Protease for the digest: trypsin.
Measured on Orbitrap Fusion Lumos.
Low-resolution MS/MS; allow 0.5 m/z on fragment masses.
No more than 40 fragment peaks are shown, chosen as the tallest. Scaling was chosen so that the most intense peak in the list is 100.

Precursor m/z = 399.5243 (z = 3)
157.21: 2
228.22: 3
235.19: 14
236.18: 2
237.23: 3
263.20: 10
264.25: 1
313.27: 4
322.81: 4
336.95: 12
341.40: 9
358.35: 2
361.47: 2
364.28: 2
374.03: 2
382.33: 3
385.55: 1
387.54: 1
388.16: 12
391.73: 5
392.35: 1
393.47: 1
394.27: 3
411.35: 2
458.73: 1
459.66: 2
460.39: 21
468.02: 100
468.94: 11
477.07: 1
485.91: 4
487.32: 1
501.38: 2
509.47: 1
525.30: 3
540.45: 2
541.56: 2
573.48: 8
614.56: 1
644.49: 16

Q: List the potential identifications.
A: DFFDGKEPNK, 99%

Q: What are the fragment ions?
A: 235.19 -> a2, 263.20 -> b2, 336.95 -> y6(2+), 341.40 -> y3-NH3, 358.35 -> y3, 382.33 -> a3, 394.27 -> y7(2+), 468.02 -> y8(2+), 525.30 -> b4